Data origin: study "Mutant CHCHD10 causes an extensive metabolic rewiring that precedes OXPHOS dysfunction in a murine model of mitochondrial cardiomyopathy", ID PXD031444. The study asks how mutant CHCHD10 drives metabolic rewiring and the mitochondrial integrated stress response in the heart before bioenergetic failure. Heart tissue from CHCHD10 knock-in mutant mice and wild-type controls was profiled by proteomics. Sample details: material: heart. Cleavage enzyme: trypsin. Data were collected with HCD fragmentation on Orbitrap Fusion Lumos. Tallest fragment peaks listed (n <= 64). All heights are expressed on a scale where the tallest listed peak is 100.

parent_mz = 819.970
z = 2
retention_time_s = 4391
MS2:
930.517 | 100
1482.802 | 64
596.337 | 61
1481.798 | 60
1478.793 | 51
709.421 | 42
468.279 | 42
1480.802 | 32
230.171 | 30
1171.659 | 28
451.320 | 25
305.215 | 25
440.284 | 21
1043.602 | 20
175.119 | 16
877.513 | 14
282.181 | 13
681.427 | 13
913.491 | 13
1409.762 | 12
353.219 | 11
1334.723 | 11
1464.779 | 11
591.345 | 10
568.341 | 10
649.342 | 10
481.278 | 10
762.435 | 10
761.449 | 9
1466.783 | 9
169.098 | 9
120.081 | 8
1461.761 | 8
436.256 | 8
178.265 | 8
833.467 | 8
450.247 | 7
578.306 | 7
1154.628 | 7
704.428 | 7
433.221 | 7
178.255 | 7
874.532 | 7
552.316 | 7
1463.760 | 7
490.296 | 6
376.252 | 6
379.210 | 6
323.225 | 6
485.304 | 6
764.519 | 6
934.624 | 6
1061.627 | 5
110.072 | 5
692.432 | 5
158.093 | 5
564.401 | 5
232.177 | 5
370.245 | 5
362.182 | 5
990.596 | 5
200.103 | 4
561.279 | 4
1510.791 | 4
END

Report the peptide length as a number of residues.
A total of 12 residues.

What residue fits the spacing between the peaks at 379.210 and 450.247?
The residue mass of alanine (A) is 71.037, which matches the gap of 71.037.

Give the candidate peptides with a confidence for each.
(tmtpro)-YQIPALAQAGFR 99%

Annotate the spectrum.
{"120.081": "Imm-F", "158.093": "y1-NH3", "169.098": "internal PA", "175.119": "y1", "200.103": "internal AQ", "282.181": "internal IPA", "305.215": "cleaved tag", "353.219": "internal PALA", "362.182": "y3-NH3", "379.210": "y3", "433.221": "y4-NH3", "440.284": "a1", "450.247": "y4", "468.279": "b1", "481.278": "internal PALAQ", "552.316": "internal PALAQA", "561.279": "y5-NH3", "568.341": "a2", "578.306": "y5", "596.337": "b2", "649.342": "y6", "681.427": "a3", "709.421": "b3", "833.467": "y8", "877.513": "b5", "913.491": "y9-NH3", "930.517": "y9", "990.596": "b6", "1043.602": "y10", "1061.627": "b7", "1154.628": "y11-NH3", "1171.659": "y11"}
Another precursor seems to contribute: (tmtpro)-ANTIGISLIK(tmtpro)/2 at m/z 819.53, with y1 451.320, b2 490.296, b3 591.345, b4 704.428, b5 761.449, y4 764.519, b6 874.532, y6 934.624